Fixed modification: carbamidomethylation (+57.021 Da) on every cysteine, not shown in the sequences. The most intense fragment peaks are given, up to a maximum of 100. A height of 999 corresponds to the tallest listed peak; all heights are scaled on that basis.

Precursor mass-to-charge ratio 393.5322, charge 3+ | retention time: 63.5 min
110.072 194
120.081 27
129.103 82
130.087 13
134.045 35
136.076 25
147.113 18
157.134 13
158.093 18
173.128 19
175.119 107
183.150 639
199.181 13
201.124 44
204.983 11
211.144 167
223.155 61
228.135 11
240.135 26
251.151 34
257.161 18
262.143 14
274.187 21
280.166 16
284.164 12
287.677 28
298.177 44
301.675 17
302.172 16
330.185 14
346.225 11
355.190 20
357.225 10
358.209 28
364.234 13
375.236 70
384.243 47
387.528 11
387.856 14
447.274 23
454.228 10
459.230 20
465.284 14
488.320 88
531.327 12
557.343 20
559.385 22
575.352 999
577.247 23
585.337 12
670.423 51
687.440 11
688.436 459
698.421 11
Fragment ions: 110.072: imm(H) | 134.045: y1 | 223.155: a2 | 251.151: b2 | 262.143: y2 | 301.675: b5^2 | 330.185: b6^2 | 346.225: b3-18 | 364.234: b3 | 387.528: prec-18^3 | 387.856: prec-17^3 | 447.274: b4-18 | 459.230: b8^2 | 465.284: b4 | 577.247: y5
First choice: HIITHGEEKD
Assignment confidence: very likely, 90%
Could also be: nothing close
Mods: none | Molecular formula: C50H79N15O18 | Error: +1.7 ppm | Species: Homo sapiens | Termini: one end was not made by the enzyme

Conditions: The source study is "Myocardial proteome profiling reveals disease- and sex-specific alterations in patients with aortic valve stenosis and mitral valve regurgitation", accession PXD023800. Taxon: Homo sapiens. Sample details: run type: pooled QC; method: Q Exactive HF-X, label-free data-dependent acquisition, unfractionated. Protein digestion was performed with trypsin. Fragmentation method: HCD.